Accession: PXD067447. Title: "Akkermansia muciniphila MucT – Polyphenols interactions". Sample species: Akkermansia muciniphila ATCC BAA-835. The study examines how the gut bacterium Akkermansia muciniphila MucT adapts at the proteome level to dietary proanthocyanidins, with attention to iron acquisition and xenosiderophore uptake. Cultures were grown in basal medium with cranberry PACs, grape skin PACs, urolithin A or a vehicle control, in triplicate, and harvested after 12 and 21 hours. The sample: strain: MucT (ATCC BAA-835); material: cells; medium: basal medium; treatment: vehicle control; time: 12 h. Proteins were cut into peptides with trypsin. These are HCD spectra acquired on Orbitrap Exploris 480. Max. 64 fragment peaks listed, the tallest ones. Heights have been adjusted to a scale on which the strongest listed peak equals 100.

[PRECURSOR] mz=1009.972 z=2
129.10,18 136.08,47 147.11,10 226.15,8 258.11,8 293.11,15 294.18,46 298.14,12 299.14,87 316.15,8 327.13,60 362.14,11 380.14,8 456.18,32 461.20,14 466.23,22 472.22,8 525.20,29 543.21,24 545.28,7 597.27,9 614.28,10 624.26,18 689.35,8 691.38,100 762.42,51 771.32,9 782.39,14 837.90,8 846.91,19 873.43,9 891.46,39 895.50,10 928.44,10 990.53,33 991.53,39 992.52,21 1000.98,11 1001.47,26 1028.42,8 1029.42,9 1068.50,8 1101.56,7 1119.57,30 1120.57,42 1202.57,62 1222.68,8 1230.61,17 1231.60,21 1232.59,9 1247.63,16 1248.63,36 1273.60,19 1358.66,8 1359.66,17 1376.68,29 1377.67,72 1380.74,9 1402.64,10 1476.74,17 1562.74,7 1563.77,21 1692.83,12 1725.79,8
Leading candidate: YYESVEQ(+0.98)EVEAPKGDFK
Chance of being right: 75%
Also possible: YYESVEQEVEAPKGDFK via the M+1 peak, 20%
Protein: Uncharacterized protein (Amuc_1704, B2UMG6); Location: 196-212; Organism: Akkermansia muciniphila; Neutral mass: 2017.929 Da
Fragment ions under the best match: y1-H2O at 129.10, immonium Y at 136.08, y1 at 147.11, internal PK at 226.15, internal YE at 293.11, y2 at 294.18, internal EAP at 298.14, a2 at 299.14, internal ESV at 316.15, b2 at 327.13, internal YES-H2O at 362.14, internal YES at 380.14, b3 at 456.18, y4 at 466.23, b4-H2O at 525.20, b4 at 543.21, b5-H2O at 624.26, y6 at 691.38, y7 at 762.42, b6 at 771.32, y14++ at 782.39, y15-H2O++ at 837.90, y15++ at 846.91, y8 at 891.46, y16++ at 928.44, y9 at 990.53, y9 isotope at 991.53, b8 at 1029.42, y10-H2O at 1101.56, y10 at 1119.57, y10 isotope at 1120.57, y11-H2O at 1230.61, y11-H2O isotope at 1231.60, y11 at 1248.63, y12-H2O at 1359.66, y13 at 1476.74, y14 at 1563.77